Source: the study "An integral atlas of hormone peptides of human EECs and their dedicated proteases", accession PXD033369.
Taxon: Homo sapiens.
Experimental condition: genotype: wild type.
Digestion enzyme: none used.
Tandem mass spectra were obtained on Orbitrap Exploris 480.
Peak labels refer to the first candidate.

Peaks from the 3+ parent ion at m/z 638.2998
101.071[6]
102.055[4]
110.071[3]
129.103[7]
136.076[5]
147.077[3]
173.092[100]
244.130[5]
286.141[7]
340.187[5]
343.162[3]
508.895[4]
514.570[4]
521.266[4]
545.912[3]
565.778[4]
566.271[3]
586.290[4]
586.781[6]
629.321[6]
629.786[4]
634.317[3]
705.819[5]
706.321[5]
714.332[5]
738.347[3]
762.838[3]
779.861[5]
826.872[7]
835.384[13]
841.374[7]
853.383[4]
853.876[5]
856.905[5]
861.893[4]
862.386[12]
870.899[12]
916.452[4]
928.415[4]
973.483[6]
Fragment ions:
y2 +PG: 173.092
y3 +A: 244.130
b3 +LPE: 340.187
b7: 841.374
b8 +S: 928.415
b13++: 714.332
b15++ +NQ: 835.384
b16++ +A: 870.899
b5-H2O: 566.271
b13-NH3++: 705.819
b14-NH3++: 762.838
b15-NH3++: 826.872
b16-H2O++: 861.893
b16-NH3++: 862.386
imm. Q: 101.071
imm. E: 102.055
b13-NH3++ 13C: 706.321
Best hit: LPEPM(+15.99)QESKAEGNNQAPG
Chance of being right: 0.90
Formula: C78H125N23O31S; Theoretical neutral mass: 1911.8633 Da; Precursor error: +7.5 ppm; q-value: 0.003; From protein: Chromogranin-A (CHGA, P10645); Location: 154-171; Observed mass: 1911.878 Da; Residues whose order the peaks leave open: L1-E3, P4-E7, K9-N13, N14-Q15, P17-G18